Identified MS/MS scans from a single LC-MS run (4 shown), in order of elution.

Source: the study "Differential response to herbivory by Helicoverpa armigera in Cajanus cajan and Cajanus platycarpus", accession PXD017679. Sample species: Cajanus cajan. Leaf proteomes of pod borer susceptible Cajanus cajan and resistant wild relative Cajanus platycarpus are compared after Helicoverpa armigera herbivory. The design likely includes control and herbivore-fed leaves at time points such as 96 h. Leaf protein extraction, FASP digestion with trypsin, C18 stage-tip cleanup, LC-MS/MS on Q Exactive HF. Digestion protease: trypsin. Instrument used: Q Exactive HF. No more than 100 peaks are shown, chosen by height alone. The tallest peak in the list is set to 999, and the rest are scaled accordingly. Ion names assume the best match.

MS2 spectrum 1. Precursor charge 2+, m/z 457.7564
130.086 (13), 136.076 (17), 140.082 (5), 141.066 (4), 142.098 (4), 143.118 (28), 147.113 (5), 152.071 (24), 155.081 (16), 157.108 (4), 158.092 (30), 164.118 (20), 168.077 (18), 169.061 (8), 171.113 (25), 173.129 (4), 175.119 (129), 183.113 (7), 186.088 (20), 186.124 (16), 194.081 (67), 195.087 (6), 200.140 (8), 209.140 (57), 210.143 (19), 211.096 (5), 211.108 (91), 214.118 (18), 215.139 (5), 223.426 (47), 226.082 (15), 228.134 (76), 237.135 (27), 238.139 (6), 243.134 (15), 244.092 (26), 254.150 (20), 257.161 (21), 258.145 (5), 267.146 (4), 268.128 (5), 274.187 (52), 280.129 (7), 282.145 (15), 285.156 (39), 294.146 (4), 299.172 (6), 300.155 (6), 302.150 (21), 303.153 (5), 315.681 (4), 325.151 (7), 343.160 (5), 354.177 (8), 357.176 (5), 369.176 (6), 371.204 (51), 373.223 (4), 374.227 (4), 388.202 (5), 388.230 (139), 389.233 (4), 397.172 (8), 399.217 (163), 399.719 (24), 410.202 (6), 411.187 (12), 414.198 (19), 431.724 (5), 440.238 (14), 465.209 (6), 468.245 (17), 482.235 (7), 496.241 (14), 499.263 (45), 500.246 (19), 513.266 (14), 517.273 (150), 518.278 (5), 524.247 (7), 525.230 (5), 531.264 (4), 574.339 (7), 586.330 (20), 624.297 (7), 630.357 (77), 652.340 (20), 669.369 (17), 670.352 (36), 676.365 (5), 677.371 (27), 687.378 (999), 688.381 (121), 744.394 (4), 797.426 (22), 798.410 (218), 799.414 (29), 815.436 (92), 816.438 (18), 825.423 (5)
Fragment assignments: 175.119 [y1]; 274.187 [y2]; 388.230 [y3]; 517.273 [y4]; 630.357 [y5]; 315.681 [y5^2+]; 687.378 [y6]; 815.436 [y7]; 228.134 [b2]; 285.156 [b3]; 157.108 [y1-H2O]; 158.092 [y1-NH3]; 371.204 [y3-NH3]; 499.263 [y4-H2O]; 500.246 [y4-NH3]; 669.369 [y6-H2O]; 670.352 [y6-NH3]; 797.426 [y7-H2O]; 798.410 [y7-NH3]; 399.217 [y7-H2O^2+]; 211.108 [b2-NH3]; 267.146 [b3-H2O]; 268.128 [b3-NH3]; 624.297 [b6-NH3]; 200.140 [a2]; 257.161 [a3]; 143.118 [GL-CO internal]; 171.113 [GL internal]; 186.088 [QG internal]; 186.124 [NV-CO internal]; 214.118 [NV internal]; 215.139 [LE-CO internal]; 226.082 [EN-H2O internal]; 243.134 [LE internal]; 244.092 [EN internal]; 282.145 [GLE-H2O internal]; 299.172 [QGL internal]; 300.155 [GLE internal]; 325.151 [ENV-H2O internal]; 343.160 [ENV internal]; 357.176 [LEN internal]; 414.198 [GLEN internal]; 389.233 [y3 M+1]; 399.719 [y7-H2O^2+ M+1]; 518.278 [y4 M+1]; 688.381 [y6 M+1]; 799.414 [y7-NH3 M+1]; 816.438 [y7 M+1]
Best hit: VQGLENVR (0.99)
Formula: C38H67N13O13; Bonds covered: 7 of 7

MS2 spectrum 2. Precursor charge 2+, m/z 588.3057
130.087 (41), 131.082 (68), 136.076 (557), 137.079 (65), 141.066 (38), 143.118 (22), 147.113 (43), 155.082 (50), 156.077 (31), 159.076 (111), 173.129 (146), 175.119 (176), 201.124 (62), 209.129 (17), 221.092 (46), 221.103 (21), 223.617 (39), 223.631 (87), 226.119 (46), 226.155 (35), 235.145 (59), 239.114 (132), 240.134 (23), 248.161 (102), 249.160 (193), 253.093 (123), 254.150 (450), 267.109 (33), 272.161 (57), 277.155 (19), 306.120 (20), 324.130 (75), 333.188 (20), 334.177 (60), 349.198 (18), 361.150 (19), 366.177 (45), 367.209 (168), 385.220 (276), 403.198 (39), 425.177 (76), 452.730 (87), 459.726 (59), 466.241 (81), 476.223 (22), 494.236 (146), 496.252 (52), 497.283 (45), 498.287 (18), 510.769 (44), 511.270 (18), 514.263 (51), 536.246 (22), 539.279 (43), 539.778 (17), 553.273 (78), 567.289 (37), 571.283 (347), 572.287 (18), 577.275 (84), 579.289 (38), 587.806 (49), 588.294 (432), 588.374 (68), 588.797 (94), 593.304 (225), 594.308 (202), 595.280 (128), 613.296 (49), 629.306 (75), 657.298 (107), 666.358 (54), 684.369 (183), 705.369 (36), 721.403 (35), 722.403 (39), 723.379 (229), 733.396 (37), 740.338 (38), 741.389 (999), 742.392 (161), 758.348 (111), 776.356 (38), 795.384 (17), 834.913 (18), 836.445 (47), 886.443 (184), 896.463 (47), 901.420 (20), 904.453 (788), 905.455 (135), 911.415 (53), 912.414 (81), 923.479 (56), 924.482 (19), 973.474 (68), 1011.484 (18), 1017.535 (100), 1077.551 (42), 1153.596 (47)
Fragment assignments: 147.113 [y1]; 248.161 [y2]; 385.220 [y3]; 514.263 [y4]; 571.283 [y5]; 684.369 [y6]; 741.389 [y7]; 904.453 [y8]; 452.730 [y8^2+]; 1017.535 [y9]; 159.076 [b2]; 272.161 [b3]; 130.087 [y1-NH3]; 367.209 [y3-H2O]; 496.252 [y4-H2O]; 553.273 [y5-H2O]; 666.358 [y6-H2O]; 334.177 [y6-NH3^2+]; 723.379 [y7-H2O]; 886.443 [y8-H2O]; 141.066 [b2-H2O]; 254.150 [b3-H2O]; 1011.484 [b10-H2O]; 131.082 [a2]; 173.129 [SL-CO internal]; 201.124 [SL internal]; 221.092 [YG internal]; 221.103 [HT-H2O internal]; 239.114 [HT internal]; 249.160 [LY-CO internal]; 267.109 [EH internal]; 277.155 [LY internal]; 306.120 [GEH-H2O internal]; 324.130 [GEH internal]; 425.177 [GEHT internal]; 136.076 [Imm-Y]; 137.079 [Imm-Y M+1]; 572.287 [y5 M+1]; 742.392 [y7 M+1]; 905.455 [y8 M+1]
Best hit: ASLYGLGEHTK (0.99)
Formula: C52H82N14O17; Bonds covered: 9 of 10

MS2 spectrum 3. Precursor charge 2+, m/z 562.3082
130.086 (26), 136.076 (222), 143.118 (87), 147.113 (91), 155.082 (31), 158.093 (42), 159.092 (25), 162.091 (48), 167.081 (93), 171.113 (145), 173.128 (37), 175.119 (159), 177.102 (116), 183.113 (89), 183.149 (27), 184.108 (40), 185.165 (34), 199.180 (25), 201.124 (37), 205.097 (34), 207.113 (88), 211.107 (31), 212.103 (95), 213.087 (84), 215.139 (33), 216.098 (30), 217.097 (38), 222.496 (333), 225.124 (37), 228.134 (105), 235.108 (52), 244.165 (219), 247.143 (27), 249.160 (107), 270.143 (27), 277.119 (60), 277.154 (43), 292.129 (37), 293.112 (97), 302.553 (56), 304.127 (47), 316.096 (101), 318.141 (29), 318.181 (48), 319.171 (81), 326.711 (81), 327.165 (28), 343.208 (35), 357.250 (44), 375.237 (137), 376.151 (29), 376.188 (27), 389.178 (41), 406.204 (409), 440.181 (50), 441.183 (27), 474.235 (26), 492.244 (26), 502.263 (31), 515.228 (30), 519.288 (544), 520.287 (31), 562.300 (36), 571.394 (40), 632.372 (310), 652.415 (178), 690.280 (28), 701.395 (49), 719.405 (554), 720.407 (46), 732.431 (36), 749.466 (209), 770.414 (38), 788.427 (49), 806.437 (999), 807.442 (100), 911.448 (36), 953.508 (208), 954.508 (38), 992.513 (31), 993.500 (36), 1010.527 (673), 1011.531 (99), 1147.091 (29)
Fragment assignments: 175.119 [y1]; 319.171 [y3]; 406.204 [y4]; 519.288 [y5]; 632.372 [y6]; 719.405 [y7]; 806.437 [y8]; 953.508 [y9]; 1010.527 [y10]; 171.113 [b2]; 318.181 [b3]; 492.244 [b5]; 158.093 [y1-NH3]; 389.178 [y4-NH3]; 502.263 [y5-NH3]; 701.395 [y7-H2O]; 788.427 [y8-H2O]; 992.513 [y10-H2O]; 993.500 [y10-NH3]; 474.235 [b5-H2O]; 143.118 [a2]; 173.128 [SL-CO internal]; 177.102 [GF-CO internal]; 183.113 [SL-H2O internal]; 201.124 [SL internal]; 205.097 [GF internal]; 207.113 [FS-CO internal]; 217.097 [FS-H2O internal]; 235.108 [FS internal]; 292.129 [GFS internal]; 520.287 [y5 M+1]; 720.407 [y7 M+1]; 807.442 [y8 M+1]; 954.508 [y9 M+1]; 1011.531 [y10 M+1]
Best hit: LGFSSLLSGSR (0.99)
Formula: C49H82N14O16; Bonds covered: 9 of 10

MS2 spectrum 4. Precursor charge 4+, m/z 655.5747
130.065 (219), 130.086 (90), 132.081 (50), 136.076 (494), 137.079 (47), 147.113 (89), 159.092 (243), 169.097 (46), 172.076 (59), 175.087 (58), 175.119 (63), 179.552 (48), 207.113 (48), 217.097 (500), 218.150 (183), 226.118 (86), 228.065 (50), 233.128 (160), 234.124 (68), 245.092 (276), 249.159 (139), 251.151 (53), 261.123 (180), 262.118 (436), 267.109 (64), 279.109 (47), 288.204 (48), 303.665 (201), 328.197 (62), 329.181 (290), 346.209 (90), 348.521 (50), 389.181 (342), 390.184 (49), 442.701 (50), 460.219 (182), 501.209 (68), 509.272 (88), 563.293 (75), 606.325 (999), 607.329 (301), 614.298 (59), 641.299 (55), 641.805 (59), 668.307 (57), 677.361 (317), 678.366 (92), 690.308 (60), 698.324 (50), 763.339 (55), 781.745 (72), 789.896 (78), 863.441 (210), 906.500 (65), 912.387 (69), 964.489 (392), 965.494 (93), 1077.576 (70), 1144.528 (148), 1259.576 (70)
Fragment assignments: 147.113 [y1]; 218.150 [y2]; 346.209 [y3]; 509.272 [y4]; 606.325 [y5]; 303.665 [y5^2+]; 677.361 [y6]; 863.441 [y7]; 964.489 [y8]; 1077.576 [y9]; 262.118 [b2]; 130.086 [y1-NH3]; 328.197 [y3-H2O]; 329.181 [y3-NH3]; 245.092 [b2-NH3]; 912.387 [b8-NH3]; 1259.576 [b11-NH3]; 763.339 [b13-NH3^2+]; 234.124 [a2]; 169.097 [AP internal]; 233.128 [PY-CO internal]; 251.151 [HI internal]; 261.123 [PY internal]; 267.109 [EH internal]; 389.181 [PYQ internal]; 460.219 [APYQ internal]; 501.209 [SFEH internal]; 136.076 [Imm-Y]; 159.092 [Imm-W]; 137.079 [Imm-Y M+1]; 390.184 [PYQ internal M+1]; 607.329 [y5 M+1]; 678.366 [y6 M+1]; 965.494 [y8 M+1]
Best hit: FNFGDKGYLSFEHITWAPYQAK (0.90)
Formula: C126H171N29O33; Bonds covered: 10 of 21